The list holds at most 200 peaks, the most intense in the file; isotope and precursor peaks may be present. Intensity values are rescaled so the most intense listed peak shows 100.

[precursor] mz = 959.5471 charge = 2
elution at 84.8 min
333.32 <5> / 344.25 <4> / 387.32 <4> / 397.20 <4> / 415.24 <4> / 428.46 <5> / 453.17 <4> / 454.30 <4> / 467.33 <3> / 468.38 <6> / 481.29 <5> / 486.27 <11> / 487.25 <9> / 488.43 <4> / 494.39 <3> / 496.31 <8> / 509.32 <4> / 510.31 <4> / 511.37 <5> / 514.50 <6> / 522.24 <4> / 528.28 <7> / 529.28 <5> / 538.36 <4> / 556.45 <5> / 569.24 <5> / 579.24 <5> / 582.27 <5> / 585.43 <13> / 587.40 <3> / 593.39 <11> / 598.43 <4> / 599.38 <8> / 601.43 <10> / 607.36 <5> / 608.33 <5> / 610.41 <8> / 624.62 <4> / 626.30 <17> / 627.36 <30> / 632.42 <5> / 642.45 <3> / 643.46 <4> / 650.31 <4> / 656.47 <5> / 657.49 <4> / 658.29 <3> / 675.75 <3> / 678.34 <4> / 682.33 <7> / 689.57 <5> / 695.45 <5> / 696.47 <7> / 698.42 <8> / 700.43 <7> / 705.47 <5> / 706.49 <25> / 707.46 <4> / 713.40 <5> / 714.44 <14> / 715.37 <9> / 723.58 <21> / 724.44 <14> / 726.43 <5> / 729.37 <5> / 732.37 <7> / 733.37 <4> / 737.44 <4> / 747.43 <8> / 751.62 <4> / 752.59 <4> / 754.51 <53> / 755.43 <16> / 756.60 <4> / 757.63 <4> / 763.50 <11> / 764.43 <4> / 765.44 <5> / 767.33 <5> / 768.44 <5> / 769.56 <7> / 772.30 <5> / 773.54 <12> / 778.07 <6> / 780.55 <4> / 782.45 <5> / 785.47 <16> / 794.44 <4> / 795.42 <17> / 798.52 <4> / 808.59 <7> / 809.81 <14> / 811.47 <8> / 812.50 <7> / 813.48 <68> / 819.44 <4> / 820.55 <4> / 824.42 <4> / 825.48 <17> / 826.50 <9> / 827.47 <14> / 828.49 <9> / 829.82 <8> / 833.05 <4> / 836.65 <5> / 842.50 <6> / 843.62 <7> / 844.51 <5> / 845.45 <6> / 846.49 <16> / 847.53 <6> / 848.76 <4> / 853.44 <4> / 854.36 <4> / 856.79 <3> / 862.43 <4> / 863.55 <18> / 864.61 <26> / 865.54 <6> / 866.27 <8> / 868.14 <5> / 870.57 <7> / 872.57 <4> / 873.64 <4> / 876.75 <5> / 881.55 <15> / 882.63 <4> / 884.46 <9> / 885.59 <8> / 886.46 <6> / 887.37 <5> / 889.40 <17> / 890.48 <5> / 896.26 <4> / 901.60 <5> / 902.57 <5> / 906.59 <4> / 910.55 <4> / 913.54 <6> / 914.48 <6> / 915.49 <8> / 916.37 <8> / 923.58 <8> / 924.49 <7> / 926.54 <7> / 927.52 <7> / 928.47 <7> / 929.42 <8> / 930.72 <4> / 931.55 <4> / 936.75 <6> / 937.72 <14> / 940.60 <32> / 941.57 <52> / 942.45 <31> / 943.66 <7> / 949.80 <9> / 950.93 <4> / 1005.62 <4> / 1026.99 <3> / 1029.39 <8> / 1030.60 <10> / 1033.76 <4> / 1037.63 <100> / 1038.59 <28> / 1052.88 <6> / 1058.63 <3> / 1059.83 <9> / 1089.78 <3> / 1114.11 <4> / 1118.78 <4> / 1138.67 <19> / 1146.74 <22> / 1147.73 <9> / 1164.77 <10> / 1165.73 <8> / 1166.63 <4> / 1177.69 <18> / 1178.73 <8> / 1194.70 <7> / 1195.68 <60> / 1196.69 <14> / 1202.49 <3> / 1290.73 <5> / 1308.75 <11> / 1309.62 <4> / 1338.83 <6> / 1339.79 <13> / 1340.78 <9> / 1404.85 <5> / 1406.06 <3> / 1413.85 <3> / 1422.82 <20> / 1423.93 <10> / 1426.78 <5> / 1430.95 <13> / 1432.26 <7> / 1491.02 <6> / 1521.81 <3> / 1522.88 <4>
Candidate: GLLLVNLGTPDAPQTGPVR
Match probability: 0.99
PTMs: none
Monoisotopic mass: 1917.0684 Da
Explained intensity: 37%
Backbone bonds with an ion: 9 of 18
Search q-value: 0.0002
Source protein: Ferrochelatase (hemH, Q1DC34)
Position in protein: 9-27
Measured neutral mass: 1917.080 Da
Identified fragments: 468.38 = a5 | 496.31 = b5 | 511.37 = y5-H2O | 593.39 = b6-NH3 | 610.41 = b6 | 657.49 = y6 | 706.49 = b7-NH3 | 707.46 = b7-NH3 iso1 | 723.58 = b7 | 737.44 = y7-NH3 | 754.51 = y7 | 755.43 = y7 iso1 | 763.50 = b8-NH3 | 764.43 = b8-NH3 iso1 | 780.55 = b8 | 825.48 = y8 | 826.50 = y8 iso1 | 863.55 = b9-H2O | 864.61 = b9-NH3 | 865.54 = b9-NH3 iso1 | 881.55 = b9 | 882.63 = b9 iso1 | 923.58 = y9-NH3 | 940.60 = y9 | 1037.63 = y10 | 1038.59 = y10 iso1 | 1138.67 = y11 | 1146.74 = b12-H2O | 1164.77 = b12 | 1165.73 = b12 iso1 | 1177.69 = y12-H2O | 1178.73 = y12-H2O iso1 | 1195.68 = y12 | 1196.69 = y12 iso1 | 1290.73 = y13-H2O | 1308.75 = y13 | 1309.62 = y13 iso1 | 1404.85 = y14-H2O | 1422.82 = y14 | 1423.93 = y14 iso1

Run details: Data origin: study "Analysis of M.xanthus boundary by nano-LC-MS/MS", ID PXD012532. Species of origin: Myxococcus xanthus DK 1622. Sample details: strain: DK1622; material: colony cells from interaction zone; medium: CTT agar (1.5%); pairing: wild type with wild type (non-boundary); genotype: wild type. Protein digestion was performed with trypsin. Instrument and fragmentation method: LTQ Orbitrap Velos, CID. MS2 resolution: low (0.5 m/z tolerance).